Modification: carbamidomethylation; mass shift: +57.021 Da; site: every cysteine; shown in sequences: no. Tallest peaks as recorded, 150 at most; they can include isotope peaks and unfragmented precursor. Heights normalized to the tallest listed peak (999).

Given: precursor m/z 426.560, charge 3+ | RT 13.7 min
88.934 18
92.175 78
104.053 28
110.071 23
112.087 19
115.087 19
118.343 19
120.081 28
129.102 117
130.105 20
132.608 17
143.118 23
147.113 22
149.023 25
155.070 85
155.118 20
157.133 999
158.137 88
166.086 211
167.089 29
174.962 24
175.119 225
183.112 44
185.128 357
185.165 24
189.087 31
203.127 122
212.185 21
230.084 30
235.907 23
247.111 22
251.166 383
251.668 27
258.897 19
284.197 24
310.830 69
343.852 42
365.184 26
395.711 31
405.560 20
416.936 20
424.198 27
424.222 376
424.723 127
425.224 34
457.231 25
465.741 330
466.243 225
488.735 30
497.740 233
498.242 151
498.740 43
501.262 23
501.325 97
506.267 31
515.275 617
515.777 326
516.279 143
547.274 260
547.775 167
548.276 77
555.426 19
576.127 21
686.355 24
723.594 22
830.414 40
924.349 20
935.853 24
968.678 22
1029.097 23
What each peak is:
m/z 175.119: y1
m/z 501.325: y4
m/z 251.166: y4^2
m/z 395.711: y7^2
m/z 424.222: y8^2
m/z 497.740: y9^2
m/z 547.274: y10^2
m/z 365.184: y10^3
m/z 185.128: b2
m/z 284.197: b3
m/z 686.355: y6-NH3
m/z 830.414: y8-NH3
m/z 465.741: y9-CH4SO^2
m/z 488.735: y9-H2O^2
m/z 515.275: y10-CH4SO^2
m/z 157.133: a2
m/z 247.111: int(VM[Oxidation])
m/z 104.053: imm(M)
m/z 112.087: imm(R-NH3)
m/z 158.137: a2 isotope
m/z 251.668: y4^2 isotope
m/z 424.723: y8^2 isotope
m/z 425.224: y8^2 2nd isotope
m/z 466.243: y9-CH4SO^2 isotope
m/z 498.242: y9^2 isotope
m/z 498.740: y9^2 2nd isotope
m/z 515.777: y10-CH4SO^2 isotope
m/z 516.279: y10-CH4SO^2 2nd isotope
m/z 547.775: y10^2 isotope
m/z 548.276: y10^2 2nd isotope
Peptide matches: {"AIVM[Oxidation]GSSDGLRR": "almost certain"}
Elemental formula: C51H92N18O18S
Calculated mass: 1276.6558 Da
Cleavages seen: 6 of 11
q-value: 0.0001
Protein match: ATP synthase subunit beta (atpD, B6EHG4)
Residues: 54-65
Protein's organism: Aliivibrio salmonicida

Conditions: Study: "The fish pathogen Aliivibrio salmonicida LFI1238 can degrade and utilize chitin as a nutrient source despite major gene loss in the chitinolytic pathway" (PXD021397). Sample: Aliivibrio salmonicida LFI1238. Recorded for this sample: strain: LFI1238; medium: minimal medium with 1% beta-chitin as sole carbon source; time: mid-exponential phase. Digested with trypsin. Recorded with HCD fragmentation (instrument: Q Exactive).